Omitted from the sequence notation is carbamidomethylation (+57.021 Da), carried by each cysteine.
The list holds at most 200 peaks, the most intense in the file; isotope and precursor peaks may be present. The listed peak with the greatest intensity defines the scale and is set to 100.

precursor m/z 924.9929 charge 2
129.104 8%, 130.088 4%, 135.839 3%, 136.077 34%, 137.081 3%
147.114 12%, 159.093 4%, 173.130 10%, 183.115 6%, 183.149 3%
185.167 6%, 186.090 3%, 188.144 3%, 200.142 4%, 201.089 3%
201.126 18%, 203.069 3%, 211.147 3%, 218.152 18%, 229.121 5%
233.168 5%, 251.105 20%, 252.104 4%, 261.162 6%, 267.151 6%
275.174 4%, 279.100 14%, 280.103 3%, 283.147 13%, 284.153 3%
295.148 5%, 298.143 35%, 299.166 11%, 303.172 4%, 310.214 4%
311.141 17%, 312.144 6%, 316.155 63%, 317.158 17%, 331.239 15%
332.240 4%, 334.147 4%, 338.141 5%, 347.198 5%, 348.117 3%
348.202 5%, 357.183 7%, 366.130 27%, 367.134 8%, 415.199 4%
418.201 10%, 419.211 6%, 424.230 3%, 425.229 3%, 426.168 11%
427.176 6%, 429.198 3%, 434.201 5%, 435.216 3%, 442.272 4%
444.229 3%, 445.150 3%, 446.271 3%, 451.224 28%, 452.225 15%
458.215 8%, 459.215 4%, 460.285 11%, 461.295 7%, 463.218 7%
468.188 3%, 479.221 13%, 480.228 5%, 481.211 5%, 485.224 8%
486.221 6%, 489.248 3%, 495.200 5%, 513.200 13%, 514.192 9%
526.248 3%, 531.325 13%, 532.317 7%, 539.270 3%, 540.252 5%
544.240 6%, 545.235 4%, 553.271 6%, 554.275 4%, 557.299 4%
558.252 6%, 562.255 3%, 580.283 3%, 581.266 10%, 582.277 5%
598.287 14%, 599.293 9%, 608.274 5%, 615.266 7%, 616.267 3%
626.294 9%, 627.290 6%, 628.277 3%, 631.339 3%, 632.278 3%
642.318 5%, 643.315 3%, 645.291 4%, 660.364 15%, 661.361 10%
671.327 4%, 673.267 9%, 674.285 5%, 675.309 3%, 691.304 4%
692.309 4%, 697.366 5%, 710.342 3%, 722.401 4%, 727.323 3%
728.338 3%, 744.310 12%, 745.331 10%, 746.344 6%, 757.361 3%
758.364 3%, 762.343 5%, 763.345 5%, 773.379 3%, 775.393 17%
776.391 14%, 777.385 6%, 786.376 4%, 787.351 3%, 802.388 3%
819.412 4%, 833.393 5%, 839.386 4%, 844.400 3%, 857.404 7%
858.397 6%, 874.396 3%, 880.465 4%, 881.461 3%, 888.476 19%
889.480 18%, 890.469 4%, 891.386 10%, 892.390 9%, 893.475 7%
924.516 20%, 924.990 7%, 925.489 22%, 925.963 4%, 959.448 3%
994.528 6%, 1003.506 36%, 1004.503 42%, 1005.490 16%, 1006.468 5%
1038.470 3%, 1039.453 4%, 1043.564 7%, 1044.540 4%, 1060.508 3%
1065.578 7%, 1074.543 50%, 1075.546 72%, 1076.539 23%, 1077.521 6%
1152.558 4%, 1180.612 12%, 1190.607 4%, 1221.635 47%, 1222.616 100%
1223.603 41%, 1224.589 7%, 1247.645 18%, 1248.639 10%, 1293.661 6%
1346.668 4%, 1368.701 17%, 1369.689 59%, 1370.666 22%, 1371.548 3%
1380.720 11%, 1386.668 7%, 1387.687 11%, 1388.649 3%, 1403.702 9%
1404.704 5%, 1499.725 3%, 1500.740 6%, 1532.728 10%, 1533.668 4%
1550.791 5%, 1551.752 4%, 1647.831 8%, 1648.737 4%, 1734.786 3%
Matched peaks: none
Putative peptide: unknown

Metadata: Biological source: Homo sapiens. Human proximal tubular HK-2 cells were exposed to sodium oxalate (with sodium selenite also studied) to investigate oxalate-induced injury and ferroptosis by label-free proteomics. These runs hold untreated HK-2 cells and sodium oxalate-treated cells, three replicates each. The proteins underwent trypsin digestion. Setup: Q Exactive, HCD.